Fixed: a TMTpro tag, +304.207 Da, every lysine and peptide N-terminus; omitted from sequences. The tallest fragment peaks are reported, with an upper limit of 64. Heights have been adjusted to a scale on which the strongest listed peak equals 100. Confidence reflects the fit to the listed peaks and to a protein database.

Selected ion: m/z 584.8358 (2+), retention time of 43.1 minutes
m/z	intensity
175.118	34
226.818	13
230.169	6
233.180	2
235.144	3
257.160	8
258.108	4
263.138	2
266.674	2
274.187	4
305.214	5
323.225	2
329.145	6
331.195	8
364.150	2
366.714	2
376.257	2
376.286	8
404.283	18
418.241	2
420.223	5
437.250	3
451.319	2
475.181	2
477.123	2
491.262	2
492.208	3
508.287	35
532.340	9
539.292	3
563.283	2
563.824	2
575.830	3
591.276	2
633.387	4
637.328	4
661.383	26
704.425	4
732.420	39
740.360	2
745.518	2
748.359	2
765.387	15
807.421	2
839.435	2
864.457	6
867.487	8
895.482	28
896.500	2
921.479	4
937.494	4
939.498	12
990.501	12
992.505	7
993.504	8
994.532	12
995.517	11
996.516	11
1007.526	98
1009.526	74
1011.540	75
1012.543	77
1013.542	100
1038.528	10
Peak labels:
m/z 175.118: y1
m/z 274.187: y2
m/z 437.250: y3
m/z 508.287: y4
m/z 637.328: y5
m/z 765.387: y6
m/z 404.283: b1
m/z 532.340: b2
m/z 661.383: b3
m/z 732.420: b4
m/z 895.482: b5
m/z 257.160: y2-NH3
m/z 420.223: y3-NH3
m/z 491.262: y4-NH3
m/z 748.359: y6-NH3
m/z 376.286: a1
m/z 633.387: a3
m/z 704.425: a4
m/z 867.487: a5
m/z 575.830: prec-H2O++
m/z 329.145: internal QEA
m/z 364.150: internal EAY
m/z 492.208: internal QEAY
m/z 305.214: tag ion
Proposed sequence: VQEAYVR [0.99]
Modified residues: only the fixed ones
Elemental formula: C46[13C]7H86N12[15N]2O15
Calculated mass: 1167.6573 Da
Precursor mass error: -0.2 ppm
Cleavages seen: 6 of 6
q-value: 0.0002
Protein match: ABC transporter, nucleotide binding/ATPase protein (ygaD, Q6MRD0)
Location: 294-300
Protein's organism: Bdellovibrio bacteriovorus
Precursor neutral mass: 1167.657 Da

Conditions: The analysed material came from Bdellovibrio bacteriovorus HD100. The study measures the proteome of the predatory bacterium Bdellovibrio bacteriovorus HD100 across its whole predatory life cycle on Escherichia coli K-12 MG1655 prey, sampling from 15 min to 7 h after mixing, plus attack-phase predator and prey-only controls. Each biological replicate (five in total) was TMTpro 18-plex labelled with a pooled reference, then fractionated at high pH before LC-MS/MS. Cell pellets boiled in SDS/DTT, SP3 cleanup, trypsin digestion, TMTpro 18-plex labelling with pooled reference, high-pH reversed-phase prefractionation into 9 pools, nano-LC C18 DDA on Orbitrap with HCD. The sample: strain: HD100 and K-12 MG1655; material: cell pellet; genotype: wild type; medium: Ca/HEPES buffer. Protease: trypsin. The measurements were made on Orbitrap Fusion Lumos.